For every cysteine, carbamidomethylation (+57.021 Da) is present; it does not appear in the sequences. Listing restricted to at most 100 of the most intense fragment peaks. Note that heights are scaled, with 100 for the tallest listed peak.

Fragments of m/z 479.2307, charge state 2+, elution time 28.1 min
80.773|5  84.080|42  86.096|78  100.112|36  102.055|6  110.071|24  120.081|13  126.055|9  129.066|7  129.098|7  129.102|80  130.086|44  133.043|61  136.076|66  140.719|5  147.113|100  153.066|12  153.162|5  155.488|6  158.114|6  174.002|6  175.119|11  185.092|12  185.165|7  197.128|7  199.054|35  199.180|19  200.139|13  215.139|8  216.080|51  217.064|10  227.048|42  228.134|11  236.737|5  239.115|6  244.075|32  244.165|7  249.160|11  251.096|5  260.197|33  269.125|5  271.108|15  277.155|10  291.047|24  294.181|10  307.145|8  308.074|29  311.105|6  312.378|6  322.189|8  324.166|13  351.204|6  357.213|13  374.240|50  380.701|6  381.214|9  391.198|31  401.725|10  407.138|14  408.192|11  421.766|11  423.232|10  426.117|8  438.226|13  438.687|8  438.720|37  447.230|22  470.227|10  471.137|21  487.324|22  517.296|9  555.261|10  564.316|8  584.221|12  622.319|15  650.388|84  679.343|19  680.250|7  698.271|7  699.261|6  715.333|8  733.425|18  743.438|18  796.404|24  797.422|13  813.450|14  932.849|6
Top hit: CM[Oxidation]YLNLK
Assignment confidence: very strong, 99%
Competing matches: none close
PTMs: oxidation on M2 | Molecular formula: C41H68N10O12S2 | Mass error: +0.9 ppm | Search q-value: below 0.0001 | Residues the ladder does not order: none
Peak identities:
147.113: y1
650.388: y5
129.102: y1-H2O
86.096: L/I immonium
136.076: Y immonium
133.043: a1
374.240: y3
130.086: y1-NH3
84.080: K-NH3 immonium
260.197: y2
244.075: b2-CH4SO
391.198: int(YLN)
308.074: b2
487.324: y4
447.230: prec-CH4SO++
471.137: b3
733.425: y6-CH4SO
407.138: b3-CH4SO
357.213: y3-NH3
797.422: y6
584.221: b4
470.227: prec-H2O++
680.250: b5-H2O
244.165: y4++

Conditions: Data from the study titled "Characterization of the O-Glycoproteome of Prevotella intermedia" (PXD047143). This sample is of Prevotella intermedia ATCC 25611 = DSM 20706 origin. Recorded for this sample: strain: ATCC 25611. Digest: trypsin. Instrument of acquisition: Orbitrap Fusion Lumos.